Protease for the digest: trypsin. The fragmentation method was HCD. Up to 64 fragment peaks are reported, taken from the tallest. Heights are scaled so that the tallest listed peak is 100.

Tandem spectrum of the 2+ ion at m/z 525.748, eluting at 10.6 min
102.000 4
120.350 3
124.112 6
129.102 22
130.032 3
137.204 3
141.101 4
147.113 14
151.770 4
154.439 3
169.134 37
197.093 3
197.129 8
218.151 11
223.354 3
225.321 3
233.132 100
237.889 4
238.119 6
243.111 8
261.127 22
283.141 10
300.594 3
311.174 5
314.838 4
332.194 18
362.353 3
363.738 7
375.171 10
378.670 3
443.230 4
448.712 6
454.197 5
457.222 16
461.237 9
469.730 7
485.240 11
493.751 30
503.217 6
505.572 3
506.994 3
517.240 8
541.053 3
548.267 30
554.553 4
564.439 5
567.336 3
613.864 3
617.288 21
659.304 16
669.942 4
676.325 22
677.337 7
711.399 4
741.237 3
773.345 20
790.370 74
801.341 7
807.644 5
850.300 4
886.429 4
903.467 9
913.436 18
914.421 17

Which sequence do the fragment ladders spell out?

A neutral mass of 1049.481 Da follows from the precursor at m/z 525.748 with charge 2+.

We read the y series from the C-terminus, starting from water plus a proton (19.018):
y1 147.113: +128.095 = K
y2 218.151: +71.038 = A
y3 332.194: +114.043 = N
y4 461.237: +129.043 = E
y5 548.267: +87.030 = S
y6 676.325: +128.058 = Q
y7 790.370: +114.045 = N
Step from the last y ion to MH+: 260.12 = a gap (could be L/I + M(+15.99), or P + Y, in either order)

b ladder, read from the N-terminal end, beginning with a proton (1.007):
b2 261.127: +260.120 = a gap (could be L/I + M(+15.99), or P + Y, in either order)
b3 375.171: +114.044 = N

Sequence with mass gaps: <260.120>NQSENAK.

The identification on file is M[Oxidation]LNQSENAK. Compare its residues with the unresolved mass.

260.120: M[Oxidation]L, 260.119 by calculation
Total: 1049.481 Da calculated, 1049.481 Da from the precursor.

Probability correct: 99%
Fragment matches:
| m/z | ion |
|---|---|
| 129.10 | y1-H2O |
| 147.11 | y1 |
| 197.13 | b2-CH4SO |
| 218.15 | y2 |
| 233.13 | a2 |
| 243.11 | internal NQ |
| 261.13 | b2 |
| 311.17 | b3-CH4SO |
| 332.19 | y3 |
| 375.17 | b3 |
| 443.23 | y4-H2O |
| 461.24 | y4 |
| 493.75 | prec-CH4SO 2+ |
| 517.24 | prec-NH3 2+ |
| 548.27 | y5 |
| 659.30 | y6-NH3 |
| 676.33 | y6 |
| 773.35 | y7-NH3 |
| 790.37 | y7 |
| 886.43 | y8-NH3 |